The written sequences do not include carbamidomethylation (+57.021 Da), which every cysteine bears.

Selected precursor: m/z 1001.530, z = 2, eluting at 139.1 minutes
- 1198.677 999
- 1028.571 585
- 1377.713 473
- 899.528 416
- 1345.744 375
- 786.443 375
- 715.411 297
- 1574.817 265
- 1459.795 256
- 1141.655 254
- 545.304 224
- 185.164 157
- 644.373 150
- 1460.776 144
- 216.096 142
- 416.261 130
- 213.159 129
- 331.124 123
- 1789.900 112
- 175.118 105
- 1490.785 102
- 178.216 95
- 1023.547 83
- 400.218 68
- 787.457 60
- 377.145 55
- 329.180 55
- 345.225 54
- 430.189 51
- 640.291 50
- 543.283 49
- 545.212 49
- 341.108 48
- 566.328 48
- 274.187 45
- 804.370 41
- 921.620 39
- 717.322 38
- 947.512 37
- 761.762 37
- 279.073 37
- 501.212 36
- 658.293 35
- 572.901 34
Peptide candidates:
1. LVSQDNFGLELAAVEAAVR - almost certain, 99%
Modified residues: none
Share of listed intensity explained: 77%
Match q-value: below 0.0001
Species: Homo sapiens
Order not fixed by the main ion series: L1-V2, S3-Q4
Ions assigned: y1 at 175.118; y2 at 274.187; y3 at 345.225; y4 at 416.261; y5 at 545.304; y6 at 644.373; y7 at 715.411; y8 at 786.443; y9 at 899.528; y10 at 1028.571; y11 at 1141.655; y12 at 1198.677; y13 at 1345.744; y14 at 1459.795; y15 at 1574.817; y17 at 1789.900; b2 at 213.159; b5 at 543.283; b6-NH3 at 640.291; a2 at 185.164; int. SQ at 216.096; int. SQD at 331.124; int. DNF at 377.145

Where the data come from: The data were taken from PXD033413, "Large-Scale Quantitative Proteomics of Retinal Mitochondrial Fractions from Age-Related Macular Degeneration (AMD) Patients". The sample derives from Homo sapiens. Experimental condition: material: retinal pigment epithelium, organelle-enriched fraction; clinical group: early AMD (Minnesota Grading System stage 2). Cleaved with trypsin. The data come from Orbitrap Fusion Lumos.